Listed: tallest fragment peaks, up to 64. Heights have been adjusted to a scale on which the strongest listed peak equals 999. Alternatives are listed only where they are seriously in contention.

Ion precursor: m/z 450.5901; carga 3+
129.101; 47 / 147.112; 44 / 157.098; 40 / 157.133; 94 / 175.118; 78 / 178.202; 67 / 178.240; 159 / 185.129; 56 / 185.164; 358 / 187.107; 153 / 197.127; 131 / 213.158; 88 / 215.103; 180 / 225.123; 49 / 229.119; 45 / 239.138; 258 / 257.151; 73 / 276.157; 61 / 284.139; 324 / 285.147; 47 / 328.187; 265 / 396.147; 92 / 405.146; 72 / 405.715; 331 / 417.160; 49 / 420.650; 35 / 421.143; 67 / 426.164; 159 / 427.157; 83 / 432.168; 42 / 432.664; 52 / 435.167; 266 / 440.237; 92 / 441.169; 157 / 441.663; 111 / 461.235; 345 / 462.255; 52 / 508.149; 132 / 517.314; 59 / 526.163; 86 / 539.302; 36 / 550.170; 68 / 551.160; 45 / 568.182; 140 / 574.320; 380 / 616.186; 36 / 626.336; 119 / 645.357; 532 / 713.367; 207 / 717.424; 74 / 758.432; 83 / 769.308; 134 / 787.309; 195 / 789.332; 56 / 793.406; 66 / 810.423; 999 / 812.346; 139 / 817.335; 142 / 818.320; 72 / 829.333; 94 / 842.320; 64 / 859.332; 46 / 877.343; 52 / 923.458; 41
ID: VLDVIPSSVHQR, very high
Modified residues: none
Elemental formula: C59H100N18O18
Mass error: +1.6 ppm
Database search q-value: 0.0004
Measured neutral mass: 1348.748 Da
Residues the ladder does not order: V1-L2, H10-Q11
Ions assigned: y1 = 175.118, a2 = 185.164, b2 = 213.158, b3 = 328.187, y7²⁺ = 405.715, y3 = 440.237, y8²⁺ = 462.255, y4 = 539.302, y5 = 626.336, y6 = 713.367, y7-NH3 = 793.406, y7 = 810.423

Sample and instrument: The biological material was derived from Pyropia haitanensis. Experimental condition: material: thalli; treatment: desiccation to 5% relative water content. Digestion protease: trypsin. Measured on Orbitrap Fusion Lumos (HCD).